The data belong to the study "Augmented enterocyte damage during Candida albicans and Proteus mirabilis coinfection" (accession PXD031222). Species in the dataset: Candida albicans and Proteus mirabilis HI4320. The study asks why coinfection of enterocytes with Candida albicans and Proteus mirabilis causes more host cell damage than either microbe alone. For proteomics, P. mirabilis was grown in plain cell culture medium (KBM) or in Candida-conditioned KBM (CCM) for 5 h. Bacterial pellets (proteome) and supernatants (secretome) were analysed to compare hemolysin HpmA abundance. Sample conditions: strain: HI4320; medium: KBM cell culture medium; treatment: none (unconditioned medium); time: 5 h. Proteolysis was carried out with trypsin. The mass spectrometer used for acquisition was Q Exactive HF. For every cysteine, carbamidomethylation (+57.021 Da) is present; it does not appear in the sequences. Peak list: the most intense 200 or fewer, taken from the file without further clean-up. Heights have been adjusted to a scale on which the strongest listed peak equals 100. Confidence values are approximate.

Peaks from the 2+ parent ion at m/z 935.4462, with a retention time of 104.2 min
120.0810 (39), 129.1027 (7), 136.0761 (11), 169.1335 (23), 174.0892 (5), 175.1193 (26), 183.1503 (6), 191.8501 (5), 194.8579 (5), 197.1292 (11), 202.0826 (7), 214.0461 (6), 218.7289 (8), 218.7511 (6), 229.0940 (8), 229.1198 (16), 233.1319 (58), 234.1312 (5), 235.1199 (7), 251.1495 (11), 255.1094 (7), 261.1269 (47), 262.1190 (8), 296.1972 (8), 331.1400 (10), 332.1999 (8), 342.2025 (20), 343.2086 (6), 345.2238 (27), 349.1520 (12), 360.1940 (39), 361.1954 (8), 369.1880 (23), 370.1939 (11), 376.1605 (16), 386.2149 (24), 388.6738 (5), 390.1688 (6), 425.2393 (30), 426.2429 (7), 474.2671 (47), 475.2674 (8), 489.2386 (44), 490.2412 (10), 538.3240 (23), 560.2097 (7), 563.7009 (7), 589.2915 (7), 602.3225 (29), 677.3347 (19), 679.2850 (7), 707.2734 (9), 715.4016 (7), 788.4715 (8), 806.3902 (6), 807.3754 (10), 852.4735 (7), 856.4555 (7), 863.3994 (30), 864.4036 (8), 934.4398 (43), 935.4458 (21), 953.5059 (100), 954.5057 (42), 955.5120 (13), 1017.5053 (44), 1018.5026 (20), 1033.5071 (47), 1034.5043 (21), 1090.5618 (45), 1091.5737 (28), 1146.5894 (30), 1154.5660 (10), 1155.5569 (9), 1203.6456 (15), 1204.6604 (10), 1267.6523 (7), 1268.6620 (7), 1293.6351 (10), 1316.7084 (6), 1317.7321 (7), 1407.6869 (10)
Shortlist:
#1 NSFNNFIVAGEYQPNR	very strong
Theoretical neutral mass: 1868.8806 Da; Share of listed intensity explained: 27%; Backbone bonds with an ion: 10 of 15; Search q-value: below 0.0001; Measured neutral mass: 1868.878 Da; Order not shown by the fragments: N1-S2, N5-F6, V8-A9, Y12-Q13, P14-N15
Peak assignments: [(175.1193, "y1"), (386.2149, "y3"), (677.3347, "y5"), (806.3902, "y6"), (863.3994, "y7"), (1033.5071, "y9"), (1146.5894, "y10"), (1407.6869, "y12"), (202.0826, "b2"), (349.1520, "b3"), (369.1880, "y3-NH3"), (331.1400, "b3-H2O"), (560.2097, "b5-NH3"), (707.2734, "b6-NH3"), (174.0892, "a2"), (935.4458, "p 2+"), (376.1605, "internal-FNN"), (120.0810, "immonium F"), (136.0761, "immonium Y"), (370.1939, "y3-NH3 isotope"), (864.4036, "y7 isotope"), (1034.5043, "y9 isotope")]